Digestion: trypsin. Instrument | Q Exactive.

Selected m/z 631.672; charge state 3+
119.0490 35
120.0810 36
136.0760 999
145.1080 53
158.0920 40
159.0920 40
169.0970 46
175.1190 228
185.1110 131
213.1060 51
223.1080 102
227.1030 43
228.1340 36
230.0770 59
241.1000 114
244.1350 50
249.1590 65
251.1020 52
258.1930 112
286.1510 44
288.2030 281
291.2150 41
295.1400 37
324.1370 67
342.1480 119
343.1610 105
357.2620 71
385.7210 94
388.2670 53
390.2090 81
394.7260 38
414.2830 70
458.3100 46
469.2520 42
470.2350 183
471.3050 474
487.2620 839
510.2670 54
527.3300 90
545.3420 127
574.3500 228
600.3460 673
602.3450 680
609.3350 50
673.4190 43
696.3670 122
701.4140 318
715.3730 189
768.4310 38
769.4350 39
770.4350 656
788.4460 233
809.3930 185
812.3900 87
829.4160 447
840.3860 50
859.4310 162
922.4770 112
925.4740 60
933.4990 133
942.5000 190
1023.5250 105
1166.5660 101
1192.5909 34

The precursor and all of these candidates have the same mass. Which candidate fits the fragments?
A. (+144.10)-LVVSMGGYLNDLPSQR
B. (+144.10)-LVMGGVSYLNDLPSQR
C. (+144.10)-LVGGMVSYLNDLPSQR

(+144.10)-LVGGMVSYLNDLPSQR, listed as C.

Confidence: very strong, 99%
Peak identities:
136.0760  imm. Y
145.1080  tag ion
158.0920  y1-NH3
175.1190  y1
223.1080  SY-CO internal
228.1340  LN internal
230.0770  ND internal
244.1350  y4++
251.1020  SY internal
258.1930  b1
286.1510  y2-NH3
343.1610  LND internal
357.2620  b2
390.2090  y3
414.2830  b3
469.2520  y4-H2O
470.2350  y4-NH3
471.3050  b4
487.2620  y4
574.3500  a5
600.3460  y5
602.3450  b5
673.4190  a6
701.4140  b6
715.3730  y6
770.4350  b7-H2O
788.4460  b7
812.3900  y7-NH3
829.4160  y7
925.4740  y8-NH3
933.4990  b8-H2O
942.5000  y8
1192.5909  y10